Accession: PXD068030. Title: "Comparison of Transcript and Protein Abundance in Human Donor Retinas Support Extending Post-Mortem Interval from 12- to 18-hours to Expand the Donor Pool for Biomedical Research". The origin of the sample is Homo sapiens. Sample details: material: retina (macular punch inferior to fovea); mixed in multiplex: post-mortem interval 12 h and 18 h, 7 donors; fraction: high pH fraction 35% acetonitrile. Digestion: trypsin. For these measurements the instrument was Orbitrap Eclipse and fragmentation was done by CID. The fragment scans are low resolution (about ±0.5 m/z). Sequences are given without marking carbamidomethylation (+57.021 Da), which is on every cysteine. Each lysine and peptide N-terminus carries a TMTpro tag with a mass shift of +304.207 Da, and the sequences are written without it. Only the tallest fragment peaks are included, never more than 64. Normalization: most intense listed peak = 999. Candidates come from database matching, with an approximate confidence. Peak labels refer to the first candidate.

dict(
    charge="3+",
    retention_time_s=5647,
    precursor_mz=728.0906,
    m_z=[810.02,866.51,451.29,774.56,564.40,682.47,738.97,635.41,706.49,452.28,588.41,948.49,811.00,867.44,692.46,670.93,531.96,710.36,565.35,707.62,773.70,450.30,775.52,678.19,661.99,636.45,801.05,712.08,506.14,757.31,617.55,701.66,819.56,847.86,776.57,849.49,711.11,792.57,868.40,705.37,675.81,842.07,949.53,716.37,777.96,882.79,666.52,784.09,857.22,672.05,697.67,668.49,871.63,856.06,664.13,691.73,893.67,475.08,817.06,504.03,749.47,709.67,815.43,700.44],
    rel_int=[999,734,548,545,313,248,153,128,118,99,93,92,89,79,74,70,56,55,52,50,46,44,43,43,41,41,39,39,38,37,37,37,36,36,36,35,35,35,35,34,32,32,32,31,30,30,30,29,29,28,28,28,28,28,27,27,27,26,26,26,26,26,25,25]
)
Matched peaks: 451.29: y1+ +K, 564.40: y2+ +L, 635.41: y3+ +A, 706.49: y4+ +A, 819.56: y5+ +I, 849.49: b4+, 682.47: b9++, 738.97: b10++ +I, 774.56: b11++ +A, 810.02: b12++ +A, 866.51: b13++ +L, 948.49: b5+ or y6+, 452.28: y1+ 13C, 565.35: y2+ 13C, 636.45: y3+ 13C, 707.62: y4+ 13C
Putative IDs: {"MWNLVTGQEIAALK": "almost certain"}
Formula: C87[13C]14H166N20[15N]4O26S | Bond coverage: 6 of 13 | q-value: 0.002 | Measured neutral mass: 2181.250 Da